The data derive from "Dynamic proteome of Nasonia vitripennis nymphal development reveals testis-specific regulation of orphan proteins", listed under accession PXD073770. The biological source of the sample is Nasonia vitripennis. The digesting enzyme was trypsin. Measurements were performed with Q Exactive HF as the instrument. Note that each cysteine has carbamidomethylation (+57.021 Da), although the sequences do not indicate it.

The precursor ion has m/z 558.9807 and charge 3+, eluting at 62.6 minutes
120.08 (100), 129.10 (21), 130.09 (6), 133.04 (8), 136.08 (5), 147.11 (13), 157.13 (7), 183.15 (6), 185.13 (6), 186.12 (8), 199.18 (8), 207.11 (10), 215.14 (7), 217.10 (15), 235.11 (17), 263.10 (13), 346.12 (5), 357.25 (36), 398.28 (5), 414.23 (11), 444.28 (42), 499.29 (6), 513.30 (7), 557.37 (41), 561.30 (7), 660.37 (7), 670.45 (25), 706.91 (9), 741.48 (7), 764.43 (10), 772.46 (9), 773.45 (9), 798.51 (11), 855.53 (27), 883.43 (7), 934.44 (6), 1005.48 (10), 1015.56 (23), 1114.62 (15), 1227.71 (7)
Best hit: FDGKLVCGGAIISPIK
Confidence in the match: high
Modifications: only the fixed ones; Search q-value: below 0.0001; Protein match: Peptidase S1 domain-containing protein (100114610, A0A7M7IQW6); Protein positions: 46-61; Observed mass: 1673.920 Da
Fragment annotation: 147.11 = y1 | 357.25 = y3 | 444.28 = y4 | 557.37 = y5 | 670.45 = y6 | 741.48 = y7 | 798.51 = y8 | 855.53 = y9 | 1015.56 = y10 | 1114.62 = y11 | 1227.71 = y12 | 706.91 = y14(2+) | 764.43 = y15(2+) | 263.10 = b2 | 561.30 = b5 | 660.37 = b6 | 934.44 = b9 | 1005.48 = b10 | 129.10 = y1-H2O | 130.09 = y1-NH3 | 235.11 = a2 | 157.13 = int AI-CO | 185.13 = int AI | 186.12 = int GK | 346.12 = int CGGA | 398.28 = int GKLV | 414.23 = int DGKL | 120.08 = immonium F | 133.04 = immonium C(cam)